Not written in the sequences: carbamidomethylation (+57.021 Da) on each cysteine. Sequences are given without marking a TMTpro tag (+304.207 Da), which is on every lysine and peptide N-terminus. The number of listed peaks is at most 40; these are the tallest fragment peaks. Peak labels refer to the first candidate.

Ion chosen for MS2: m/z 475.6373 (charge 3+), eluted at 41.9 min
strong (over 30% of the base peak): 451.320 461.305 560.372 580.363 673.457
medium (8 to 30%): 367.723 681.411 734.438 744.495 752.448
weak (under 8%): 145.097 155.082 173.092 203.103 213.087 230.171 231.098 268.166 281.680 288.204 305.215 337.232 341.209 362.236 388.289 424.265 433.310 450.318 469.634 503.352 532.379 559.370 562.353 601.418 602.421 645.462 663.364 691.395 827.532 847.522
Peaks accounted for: 451.320 [y_1], 580.363 [y_2], 681.411 [y_3], 341.209 [y_3²⁺], 752.448 [y_4], 362.236 [b_1], 461.305 [b_2], 560.372 [b_3], 673.457 [b_4], 744.495 [b_5], 562.353 [y_2-H2O], 281.680 [y_2-H2O²⁺], 734.438 [y_4-H2O], 367.723 [y_4-H2O²⁺], 847.522 [y_5-H2O], 424.265 [y_5-H2O²⁺], 827.532 [b_6-H2O], 433.310 [a_2], 532.379 [a_3], 645.462 [a_4], 469.634 [prec-H2O³⁺], 145.097 [AT-CO internal], 155.082 [AT-H2O internal], 173.092 [AT internal], 203.103 [TE-CO internal], 213.087 [TE-H2O internal], 231.098 [TE internal], 305.215 [tag ion]
Likeliest peptide: GVVLATEK - firm, 99%
Calculated mass: 1423.8896 Da
Matched intensity: 92%
Cleavages seen: 7 of 7
From protein: Proteasome subunit alpha type-2 (Psma2, P49722)
Residues: 43-50
Observed mass: 1423.890 Da
Order not fixed by the main ion series: none

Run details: Species of origin: Mus musculus. The sample: extract: streptavidin-enriched biotinylated proteins; fraction: fraction 7. Digestion enzyme: trypsin. The fragments were produced by HCD.